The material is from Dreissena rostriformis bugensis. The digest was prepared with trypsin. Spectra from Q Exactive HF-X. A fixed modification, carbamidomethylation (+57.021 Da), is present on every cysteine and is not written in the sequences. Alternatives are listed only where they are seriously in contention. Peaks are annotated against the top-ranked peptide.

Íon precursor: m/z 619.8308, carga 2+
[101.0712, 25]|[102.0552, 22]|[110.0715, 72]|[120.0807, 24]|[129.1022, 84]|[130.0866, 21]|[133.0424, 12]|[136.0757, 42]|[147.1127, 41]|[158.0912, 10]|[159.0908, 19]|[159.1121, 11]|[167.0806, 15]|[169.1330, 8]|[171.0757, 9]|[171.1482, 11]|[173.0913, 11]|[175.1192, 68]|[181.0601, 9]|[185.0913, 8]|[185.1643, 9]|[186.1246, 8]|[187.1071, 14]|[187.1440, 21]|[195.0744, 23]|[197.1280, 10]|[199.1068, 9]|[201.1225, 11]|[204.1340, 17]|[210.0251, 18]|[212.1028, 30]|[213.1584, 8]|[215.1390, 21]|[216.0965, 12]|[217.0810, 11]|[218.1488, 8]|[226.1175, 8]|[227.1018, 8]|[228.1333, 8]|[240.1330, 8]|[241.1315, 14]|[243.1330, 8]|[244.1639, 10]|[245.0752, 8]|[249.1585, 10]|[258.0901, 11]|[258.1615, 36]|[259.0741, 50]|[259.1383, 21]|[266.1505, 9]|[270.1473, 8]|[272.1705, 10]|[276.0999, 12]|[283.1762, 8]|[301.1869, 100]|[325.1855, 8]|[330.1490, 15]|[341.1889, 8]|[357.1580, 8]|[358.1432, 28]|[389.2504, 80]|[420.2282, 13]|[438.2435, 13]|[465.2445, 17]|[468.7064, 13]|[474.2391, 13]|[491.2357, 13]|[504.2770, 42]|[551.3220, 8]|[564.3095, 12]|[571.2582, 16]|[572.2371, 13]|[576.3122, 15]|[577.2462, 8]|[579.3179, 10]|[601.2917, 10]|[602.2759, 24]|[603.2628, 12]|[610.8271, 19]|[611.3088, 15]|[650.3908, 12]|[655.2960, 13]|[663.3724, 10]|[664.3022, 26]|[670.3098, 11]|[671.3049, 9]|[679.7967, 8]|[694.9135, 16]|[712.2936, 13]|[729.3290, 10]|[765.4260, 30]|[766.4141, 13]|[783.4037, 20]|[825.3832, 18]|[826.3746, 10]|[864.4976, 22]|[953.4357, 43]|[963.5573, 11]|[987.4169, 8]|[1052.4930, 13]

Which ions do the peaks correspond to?
* 101.0712 = a1
* 110.0715 = H immonium
* 129.1022 = y1-H2O
* 130.0866 = y1-NH3
* 147.1127 = y1
* 186.1246 = y2-H2O
* 187.1071 = y2-NH3
* 204.1340 = y2
* 212.1028 = b2-CH4SO
* 258.0901 = b2-H2O
* 259.0741 = b2-NH3
* 276.0999 = b2
* 283.1762 = y3-H2O
* 301.1869 = y3
* 357.1580 = b3-H2O
* 358.1432 = b3-NH3
* 438.2435 = y4
* 465.2445 = internal DVLH
* 474.2391 = b4
* 551.3220 = y5
* 571.2582 = b5-H2O
* 572.2371 = b5-NH3
* 610.8271 = p-H2O++
* 611.3088 = p-NH3++
* 650.3908 = y6
* 670.3098 = b6-H2O
* 671.3049 = b6-NH3
* 765.4260 = y7
* 783.4037 = b7-H2O
* 864.4976 = y8
* 963.5573 = y9

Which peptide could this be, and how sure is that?
QM(ox)VVDVLHPGK (very high, 99%)

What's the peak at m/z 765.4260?
Peak m/z 765.4260 -> y7: the last 7 residues (DVLHPGK), charge 1+.

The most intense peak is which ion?
The signal at m/z 301.1869 corresponds to y3, namely the last 3 residues (PGK), charge 1+.

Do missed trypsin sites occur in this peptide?
None present.

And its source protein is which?
40S ribosomal protein S24 (DPMN_024520, A0A9D4RCD6, Dreissena polymorpha), residues 23 to 33.